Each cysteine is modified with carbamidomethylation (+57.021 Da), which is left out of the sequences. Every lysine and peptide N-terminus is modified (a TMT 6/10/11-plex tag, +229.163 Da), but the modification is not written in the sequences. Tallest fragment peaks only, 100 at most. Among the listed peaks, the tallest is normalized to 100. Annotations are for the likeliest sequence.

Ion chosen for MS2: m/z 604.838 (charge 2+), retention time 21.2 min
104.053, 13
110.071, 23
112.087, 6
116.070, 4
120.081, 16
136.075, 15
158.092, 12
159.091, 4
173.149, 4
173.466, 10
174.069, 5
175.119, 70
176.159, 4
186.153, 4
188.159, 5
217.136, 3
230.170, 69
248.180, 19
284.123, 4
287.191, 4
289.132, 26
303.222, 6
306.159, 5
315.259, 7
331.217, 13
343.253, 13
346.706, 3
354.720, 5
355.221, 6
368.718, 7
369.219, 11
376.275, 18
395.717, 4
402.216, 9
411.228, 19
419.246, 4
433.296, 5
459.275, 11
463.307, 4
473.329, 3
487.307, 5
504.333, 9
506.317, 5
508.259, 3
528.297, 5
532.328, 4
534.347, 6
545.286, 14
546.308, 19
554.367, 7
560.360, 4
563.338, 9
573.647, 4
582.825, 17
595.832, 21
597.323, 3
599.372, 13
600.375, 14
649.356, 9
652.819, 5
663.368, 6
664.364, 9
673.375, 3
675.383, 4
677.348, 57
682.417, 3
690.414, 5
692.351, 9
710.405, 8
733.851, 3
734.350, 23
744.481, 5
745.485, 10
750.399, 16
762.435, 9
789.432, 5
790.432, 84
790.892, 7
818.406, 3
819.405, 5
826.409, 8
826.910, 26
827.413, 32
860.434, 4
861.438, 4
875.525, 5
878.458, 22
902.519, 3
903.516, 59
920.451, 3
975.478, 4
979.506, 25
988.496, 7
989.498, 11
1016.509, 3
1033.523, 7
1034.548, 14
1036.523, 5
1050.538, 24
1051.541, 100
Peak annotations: {"Imm-M": 104.05, "Imm-R-NH3": 112.09, "y1-NH3": 158.09, "y1": 175.12, "whole tag": 230.17, "y2-NH3": 289.13, "a1": 303.22, "y2": 306.16, "b1": 331.22, "y3-NH3": 402.22, "y3": 419.25, "b2": 459.28, "b3-H2O": 528.30, "y4": 532.33, "b3": 546.31, "precursor-H2O^2": 595.83, "a4": 649.36, "y5": 663.37, "b4": 677.35, "y6": 750.40, "a5": 762.44, "b5": 790.43, "y7-NH3": 861.44, "a6": 875.53, "y7": 878.46, "b6": 903.52, "b7": 1034.55}
Possible peptides:
#1 TQSMLLMR (confidence 99%)
Chemical formula: C48[13C]4H94N13[15N]O14S2
Calculated mass: 1207.6620 Da
Explained intensity: 45%
Backbone bonds with an ion: 7 of 7
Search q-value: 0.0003
Residues the ladder does not order: none

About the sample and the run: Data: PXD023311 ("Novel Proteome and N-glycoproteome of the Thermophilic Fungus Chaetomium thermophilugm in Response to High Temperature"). In terms of species, the sample is from Thermochaetoides thermophila. Peptides were generated by digestion with trypsin. Data were collected with HCD fragmentation on Q Exactive Plus.